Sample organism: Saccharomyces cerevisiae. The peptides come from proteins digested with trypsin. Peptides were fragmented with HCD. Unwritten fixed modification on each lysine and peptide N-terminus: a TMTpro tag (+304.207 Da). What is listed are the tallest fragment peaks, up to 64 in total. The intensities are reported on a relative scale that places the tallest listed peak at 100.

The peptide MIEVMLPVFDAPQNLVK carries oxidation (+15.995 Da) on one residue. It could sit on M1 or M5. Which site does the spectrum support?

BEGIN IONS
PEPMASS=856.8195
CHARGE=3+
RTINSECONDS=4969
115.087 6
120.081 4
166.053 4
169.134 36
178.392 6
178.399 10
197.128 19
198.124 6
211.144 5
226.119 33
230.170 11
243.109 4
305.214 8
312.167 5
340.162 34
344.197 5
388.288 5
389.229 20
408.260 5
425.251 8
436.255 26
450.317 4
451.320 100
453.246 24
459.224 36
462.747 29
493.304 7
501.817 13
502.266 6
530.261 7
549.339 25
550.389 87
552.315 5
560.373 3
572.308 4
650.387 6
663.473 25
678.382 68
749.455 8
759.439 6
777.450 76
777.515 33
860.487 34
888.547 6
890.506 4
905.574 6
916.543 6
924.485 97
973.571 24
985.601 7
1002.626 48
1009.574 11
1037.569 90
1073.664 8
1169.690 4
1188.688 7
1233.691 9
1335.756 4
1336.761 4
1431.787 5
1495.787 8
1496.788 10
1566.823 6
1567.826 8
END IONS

M5 accounts for b(1) at 436.255, b(3) at 678.382 and b(4) at 777.450, which M1 cannot do. The modified residue is M5: MIEVM(ox)LPVFDAPQNLVK.

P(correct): 0.99
Matched peaks:
451.320,y(1) +K
550.389,y(2) +V
663.473,y(3) +L
777.515,y(4) +N
905.574,y(5) +Q
1002.626,y(6) +P
501.817,y(6)++
1073.664,y(7) +A
1188.688,y(8) +D
1335.756,y(9) +F
436.255,b(1) +M
549.339,b(2) +I
678.382,b(3) +E
777.450,b(4) +V
924.485,b(5) +M(ox)
1037.569,b(6) +L
1233.691,b(8) +PV
1495.787,b(10) +FD
1566.823,b(11) +A
888.547,y(5)-NH3
985.601,y(6)-NH3
493.304,y(6)-NH3++
759.439,b(4)-H2O
860.487,b(5)-CH4SO
973.571,b(6)-CH4SO
1169.690,b(8)-CH4SO
1431.787,b(10)-CH4SO
408.260,a(1)
650.387,a(3)
749.455,a(4)
1009.574,a(6)
169.134,PV-CO internal
197.128,PV internal
198.124,PQ-CO internal
211.144,LP internal
226.119,PQ internal
243.109,QN internal
340.162,PQN internal
344.197,PVF internal
453.246,PQNL internal
459.224,PVFD internal
530.261,PVFDA internal
552.315,PQNLV internal
120.081,immonium F
305.214,cleaved tag
1336.761,y(9) isotope
1496.788,b(10) isotope
1567.826,b(11) isotope